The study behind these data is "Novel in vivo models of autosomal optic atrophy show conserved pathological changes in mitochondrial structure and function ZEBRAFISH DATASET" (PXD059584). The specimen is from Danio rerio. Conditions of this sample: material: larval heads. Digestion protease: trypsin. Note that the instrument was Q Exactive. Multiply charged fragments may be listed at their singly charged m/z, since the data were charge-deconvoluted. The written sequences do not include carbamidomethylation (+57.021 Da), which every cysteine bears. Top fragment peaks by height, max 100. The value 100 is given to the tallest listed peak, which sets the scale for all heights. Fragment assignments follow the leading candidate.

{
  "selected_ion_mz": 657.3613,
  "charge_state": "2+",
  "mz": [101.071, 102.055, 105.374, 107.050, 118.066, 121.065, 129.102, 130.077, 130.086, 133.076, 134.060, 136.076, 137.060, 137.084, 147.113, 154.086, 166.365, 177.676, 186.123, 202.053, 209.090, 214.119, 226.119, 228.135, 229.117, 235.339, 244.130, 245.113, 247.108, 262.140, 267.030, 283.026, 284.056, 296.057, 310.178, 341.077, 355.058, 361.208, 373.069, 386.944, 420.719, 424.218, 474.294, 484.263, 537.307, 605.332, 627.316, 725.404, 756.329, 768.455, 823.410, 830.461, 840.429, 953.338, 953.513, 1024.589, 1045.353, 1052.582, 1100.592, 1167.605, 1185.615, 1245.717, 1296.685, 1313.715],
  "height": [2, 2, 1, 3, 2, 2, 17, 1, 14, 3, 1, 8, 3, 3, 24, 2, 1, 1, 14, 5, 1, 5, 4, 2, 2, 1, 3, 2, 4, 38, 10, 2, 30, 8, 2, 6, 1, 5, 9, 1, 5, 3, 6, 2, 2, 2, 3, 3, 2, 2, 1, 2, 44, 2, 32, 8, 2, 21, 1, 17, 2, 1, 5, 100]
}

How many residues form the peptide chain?
Residues: 11.

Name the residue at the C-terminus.
Lysine (K)

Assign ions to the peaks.
  147.113 y1
  262.140 y2
  361.208 y3
  474.294 y4
  830.461 y7
  1100.592 y9
  214.119 b2
  484.263 b4
  725.404 b6
  840.429 b7
  420.719 b7++
  953.513 b8
  1052.582 b9
  1167.605 b10
  129.102 y1-H2O
  130.086 y1-NH3
  244.130 y2-H2O
  245.113 y2-NH3
  823.410 b7-NH3
  186.123 a2
  1024.589 a9
  1313.715 precursor
  229.117 int(DL)
  101.071 imm(Q)

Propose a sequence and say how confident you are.
NVNRLQDLVDK (very high, 99%)

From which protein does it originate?
Myosin heavy chain, fast skeletal muscle (myhz1.3, B8A569), residues 1862 to 1872; it is shared, with other genes numbering 3.

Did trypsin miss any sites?
1: after R4.

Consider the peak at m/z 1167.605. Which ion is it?
For m/z 1167.605, the assignment is b10: the first 10 residues (NVNRLQDLVD), charge 1+.

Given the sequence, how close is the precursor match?
The error is -1.4 ppm, given a calculated m/z of 657.3622.